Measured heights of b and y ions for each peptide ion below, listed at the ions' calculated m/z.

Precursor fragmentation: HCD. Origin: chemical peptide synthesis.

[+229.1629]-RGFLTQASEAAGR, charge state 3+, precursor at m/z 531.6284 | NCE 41
175.12 ... 5601 "y1"
193.64 ... 700 "b1^2+"
222.15 ... 1600 "b2^2+"
232.14 ... 1600 "y2"
295.65 ... 300 "y6^2+"
295.68 ... 2000 "b3^2+"
303.18 ... 3201 "y3"
352.23 ... 1899 "b4^2+"
374.21 ... 9902 "y4"
386.27 ... 600 "b1"
402.75 ... 2700 "b5^2+"
443.29 ... 400 "b2"
466.78 ... 6499 "b6^2+"
502.30 ... 2900 "b7^2+"
503.26 ... 3799 "y5"
545.81 ... 2200 "b8^2+"
590.29 ... 10000 "y6"
610.34 ... 4399 "b9^2+"
645.85 ... 1200 "b10^2+"
661.33 ... 9199 "y7"
681.37 ... 400 "b11^2+"
703.45 ... 1100 "b4"
789.38 ... 2100 "y8"
804.49 ... 900 "b5"
890.43 ... 1200 "y9"
932.55 ... 700 "b6"
1090.62 ... 300 "b8"
1207.61 ... 200 "y12"

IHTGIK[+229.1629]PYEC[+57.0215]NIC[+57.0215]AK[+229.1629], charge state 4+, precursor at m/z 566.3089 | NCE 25
224.16 ... 100 "y2^2+"
251.15 ... 1100 "b2"
304.18 ... 1600 "y3^2+"
352.20 ... 300 "b3"
360.72 ... 700 "y4^2+"
376.28 ... 3201 "y1"
409.22 ... 100 "b4"
423.58 ... 200 "b9^3+"
440.28 ... 3301 "b6^2+"
447.31 ... 5698 "y2"
476.92 ... 200 "b10^3+"
488.81 ... 200 "b7^2+"
514.94 ... 1200 "b11^3+"
522.30 ... 400 "b5"
552.63 ... 1700 "b12^3+"
570.34 ... 900 "b8^2+"
605.97 ... 300 "b13^3+"
607.34 ... 10000 "y3"
634.86 ... 1600 "b9^2+"
692.33 ... 300 "y9^2+"
714.88 ... 1400 "b10^2+"
720.43 ... 600 "y4"
771.90 ... 7002 "b11^2+"
828.44 ... 1700 "b12^2+"
879.56 ... 600 "b6"

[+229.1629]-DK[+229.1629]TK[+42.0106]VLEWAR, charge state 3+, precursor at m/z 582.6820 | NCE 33
175.12 ... 5601 "y1"
246.16 ... 300 "y2"
345.20 ... 1899 "b1"
351.73 ... 1000 "b2^2+"
402.26 ... 800 "b3^2+"
432.24 ... 3501 "y3"
487.31 ... 4199 "b4^2+"
536.84 ... 4700 "b5^2+"
561.28 ... 600 "y4"
593.38 ... 4099 "b6^2+"
657.91 ... 10000 "b7^2+"
674.36 ... 1200 "y5"
701.42 ... 2500 "y9^2+"
750.94 ... 1801 "b8^2+"
773.43 ... 1200 "y6"
786.46 ... 2000 "b9^2+"
943.54 ... 300 "y7"
1044.58 ... 300 "y8"
1072.68 ... 100 "b5"

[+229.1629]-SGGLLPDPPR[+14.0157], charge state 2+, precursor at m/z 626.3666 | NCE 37
189.13 ... 2600 "y1"
286.19 ... 200 "y2"
317.20 ... 400 "b1"
374.22 ... 200 "b2"
383.24 ... 10000 "y3"
431.25 ... 500 "b3"
544.33 ... 1700 "b4"
657.41 ... 1600 "b5"
869.49 ... 3000 "b7"

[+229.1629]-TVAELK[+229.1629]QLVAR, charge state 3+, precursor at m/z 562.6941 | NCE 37
175.12 ... 6841 "y1"
246.16 ... 789 "y2"
331.22 ... 2106 "b1"
345.22 ... 526 "y3"
430.29 ... 1842 "b2"
458.31 ... 789 "y4"
472.32 ... 526 "y6^2+"
501.32 ... 2106 "b3"
528.86 ... 3948 "y7^2+"
550.86 ... 5791 "b6^2+"
586.37 ... 1316 "y5"
593.38 ... 1053 "y8^2+"
614.89 ... 10000 "b7^2+"
628.90 ... 3157 "y9^2+"
630.37 ... 4736 "b4"
671.43 ... 8687 "b8^2+"
678.43 ... 4736 "y10^2+"
720.96 ... 5791 "b9^2+"
743.45 ... 1578 "b5"
756.48 ... 7104 "b10^2+"
943.62 ... 526 "y6"
1056.71 ... 526 "y7"
1185.75 ... 789 "y8"
1256.79 ... 526 "y9"
1355.86 ... 1053 "y10"

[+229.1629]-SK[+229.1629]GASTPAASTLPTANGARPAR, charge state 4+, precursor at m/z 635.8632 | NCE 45
175.12 ... 6499 "y1"
317.20 ... 600 "b1"
343.21 ... 3701 "y3"
366.24 ... 700 "b3^2+"
401.76 ... 2300 "b4^2+"
445.28 ... 3899 "b5^2+"
495.80 ... 10000 "b6^2+"
505.78 ... 4600 "y10^2+"
544.33 ... 800 "b7^2+"
562.32 ... 1600 "y11^2+"
579.85 ... 8999 "b8^2+"
615.37 ... 3701 "b9^2+"
627.37 ... 600 "y6"
656.36 ... 1400 "y13^2+"
658.88 ... 1600 "b10^2+"
691.88 ... 1300 "y14^2+"
709.41 ... 800 "b11^2+"
727.40 ... 900 "y15^2+"
741.41 ... 700 "y7"
775.92 ... 900 "y16^2+"
812.45 ... 600 "y8"
889.55 ... 1300 "b5"
990.60 ... 1801 "b6"
1010.55 ... 3201 "y10"

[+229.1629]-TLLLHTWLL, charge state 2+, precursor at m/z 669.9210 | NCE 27
245.19 ... 400 "y2"
404.27 ... 1500 "b5^2+"
431.27 ... 600 "y3"
444.30 ... 100 "b2"
454.79 ... 6699 "b6^2+"
532.31 ... 300 "y4"
547.83 ... 7500 "b7^2+"
557.39 ... 500 "b3"
604.37 ... 10000 "b8^2+"
807.53 ... 1300 "b5"
908.58 ... 1100 "b6"

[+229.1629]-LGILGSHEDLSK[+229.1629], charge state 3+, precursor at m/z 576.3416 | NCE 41
343.25 ... 2400 "b1"
376.28 ... 5200 "y1"
400.28 ... 5000 "b2"
454.28 ... 1500 "b7^2+"
463.31 ... 10000 "y2"
479.26 ... 1000 "y6^2+"
513.36 ... 9502 "b3"
518.80 ... 1400 "b8^2+"
522.78 ... 100 "y7^2+"
551.29 ... 400 "y8^2+"
576.32 ... 2900 "b9^2+"
576.39 ... 7202 "y3"
607.83 ... 200 "y9^2+"
626.44 ... 4700 "b4"
632.86 ... 200 "b10^2+"
683.47 ... 8599 "b5"
691.42 ... 7500 "y4"
692.89 ... 200 "y11^2+"
770.50 ... 8901 "b6"
820.46 ... 5400 "y5"
907.56 ... 200 "b7"
957.52 ... 400 "y6"
1044.55 ... 100 "y7"
1101.57 ... 300 "y8"
1151.63 ... 200 "b9"
1214.66 ... 100 "y9"

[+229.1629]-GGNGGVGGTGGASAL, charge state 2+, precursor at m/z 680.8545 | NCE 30
132.10 ... 800 "y1"
203.14 ... 1801 "y2"
290.17 ... 1100 "y3"
458.26 ... 800 "b3"
515.28 ... 500 "b4"
572.30 ... 2200 "b5"
671.37 ... 10000 "b6"
728.39 ... 3799 "b7"
785.41 ... 3101 "b8"
886.46 ... 2900 "b9"
943.48 ... 1300 "b10"
1000.50 ... 2300 "b11"
1071.54 ... 2100 "b12"
1158.57 ... 600 "b13"

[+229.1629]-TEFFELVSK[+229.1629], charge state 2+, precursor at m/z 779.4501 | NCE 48
331.22 ... 4600 "b1"
376.28 ... 3101 "y1"
460.26 ... 10000 "b2"
463.31 ... 3701 "y2"
562.38 ... 1899 "y3"
607.33 ... 5698 "b3"
675.46 ... 900 "y4"
754.40 ... 3301 "b4"
804.50 ... 300 "y5"
883.44 ... 4700 "b5"
951.57 ... 300 "y6"
996.52 ... 900 "b6"
1095.59 ... 200 "b7"

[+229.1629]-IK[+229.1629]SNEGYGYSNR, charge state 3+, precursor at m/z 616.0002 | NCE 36
175.12 ... 8696 "y1"
289.16 ... 435 "y2"
343.25 ... 2174 "b1"
350.76 ... 1740 "b2^2+"
376.19 ... 652 "y3"
394.28 ... 761 "b3^2+"
451.30 ... 2717 "b4^2+"
515.82 ... 4783 "b5^2+"
544.33 ... 5220 "b6^2+"
596.28 ... 2500 "y5"
625.86 ... 3914 "b7^2+"
654.37 ... 10000 "b8^2+"
735.90 ... 3369 "b9^2+"
752.37 ... 4348 "y11^2+"
759.34 ... 1196 "y6"
779.42 ... 2717 "b10^2+"
816.36 ... 5542 "y7"
836.44 ... 5762 "b11^2+"
945.41 ... 1414 "y8"
1059.45 ... 1087 "y9"
1146.48 ... 2283 "y10"

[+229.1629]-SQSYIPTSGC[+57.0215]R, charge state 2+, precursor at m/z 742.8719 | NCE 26
175.12 ... 1700 "y1"
317.20 ... 2000 "b1"
392.17 ... 300 "y3"
445.26 ... 1700 "b2"
479.20 ... 400 "y4"
532.29 ... 1100 "b3"
677.30 ... 6499 "y6"
695.36 ... 3301 "b4"
790.39 ... 1600 "y7"
808.44 ... 10000 "b5"
953.45 ... 900 "y8"
1006.54 ... 800 "b7"
1040.48 ... 1700 "y9"
1093.57 ... 500 "b8"
1150.59 ... 400 "b9"
1168.54 ... 1700 "y10"
1310.62 ... 800 "b10"